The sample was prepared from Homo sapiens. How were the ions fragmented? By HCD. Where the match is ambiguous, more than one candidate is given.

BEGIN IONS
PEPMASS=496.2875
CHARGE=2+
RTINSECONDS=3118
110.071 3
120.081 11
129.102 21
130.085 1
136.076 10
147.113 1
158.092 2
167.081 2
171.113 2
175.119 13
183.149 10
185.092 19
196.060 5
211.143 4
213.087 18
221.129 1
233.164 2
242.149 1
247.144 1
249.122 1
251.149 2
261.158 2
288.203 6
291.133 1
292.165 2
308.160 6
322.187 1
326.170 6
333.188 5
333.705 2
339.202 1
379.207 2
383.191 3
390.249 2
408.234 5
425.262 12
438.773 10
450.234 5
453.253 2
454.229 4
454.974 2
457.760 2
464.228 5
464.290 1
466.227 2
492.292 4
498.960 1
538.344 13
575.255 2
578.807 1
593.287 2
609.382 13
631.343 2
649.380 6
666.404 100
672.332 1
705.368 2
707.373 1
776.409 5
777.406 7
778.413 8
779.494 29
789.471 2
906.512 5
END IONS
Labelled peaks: 110.071: H immonium, 158.092: y1-NH3, 171.113: internal LG, 175.119: y1, 183.149: internal PL-CO, 185.092: a2, 211.143: internal PL, 213.087: b2, 242.149: internal LGA, 251.149: internal IH, 288.203: y2, 308.160: b3-H2O, 322.187: internal AIH, 326.170: b3, 333.705: y6 2+, 339.202: internal PLGA, 379.207: internal GAIH, 383.191: b4, 390.249: y7 2+, 408.234: y3-NH3, 425.262: y3, 438.773: y8 2+, 454.229: b5, 538.344: y4, 609.382: y5, 649.380: y6-NH3, 666.404: y6, 779.494: y7
Candidate sequences:
  DPLGAIHLR (confidence 0.99)
Formula: C44H74N14O12; Bonds covered: 8 of 8; Protein's organism: Homo sapiens; Measured neutral mass: 990.560 Da; Order not shown by the fragments: none